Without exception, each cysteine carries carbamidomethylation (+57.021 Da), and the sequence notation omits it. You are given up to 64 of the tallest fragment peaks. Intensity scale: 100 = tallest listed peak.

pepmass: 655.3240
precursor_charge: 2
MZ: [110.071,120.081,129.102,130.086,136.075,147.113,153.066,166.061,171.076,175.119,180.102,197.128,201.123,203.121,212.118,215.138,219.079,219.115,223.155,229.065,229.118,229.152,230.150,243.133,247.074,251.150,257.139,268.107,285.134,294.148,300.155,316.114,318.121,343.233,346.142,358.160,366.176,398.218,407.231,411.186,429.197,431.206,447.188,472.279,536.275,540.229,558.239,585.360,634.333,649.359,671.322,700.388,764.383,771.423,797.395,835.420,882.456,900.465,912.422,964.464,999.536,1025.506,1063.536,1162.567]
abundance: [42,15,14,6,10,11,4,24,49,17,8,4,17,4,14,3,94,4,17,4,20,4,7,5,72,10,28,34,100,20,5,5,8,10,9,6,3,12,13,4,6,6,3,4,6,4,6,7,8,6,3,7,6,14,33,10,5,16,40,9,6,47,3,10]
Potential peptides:
- FHIDYSVLCR	near certain, 99%
Modifications: only the fixed ones | Elemental formula: C59H88N16O16S | Calculated monoisotopic mass: 1308.6285 Da | Bond coverage: 6 of 9
Peak identities: 110.07 = imm(H), 120.08 = imm(F), 136.08 = imm(Y), 175.12 = y1, 257.14 = a2, 285.13 = b2, 318.12 = y2-NH3, 366.18 = int(HID), 398.22 = b3, 431.21 = y3-NH3, 634.33 = y5, 797.40 = y6, 912.42 = y7, 1025.51 = y8, 1162.57 = y9

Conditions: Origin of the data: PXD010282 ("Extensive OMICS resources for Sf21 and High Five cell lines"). The study covers Spodoptera frugiperda and Trichoplusia ni. Sample conditions: strain: Sf21; material: cells; extract: tryptic peptides, high pH reversed-phase prefractionated; method: MaxQuant Andromeda peak list, HCD FTMS. Protease used: trypsin. Note that fragments of known charge are reported as if singly charged.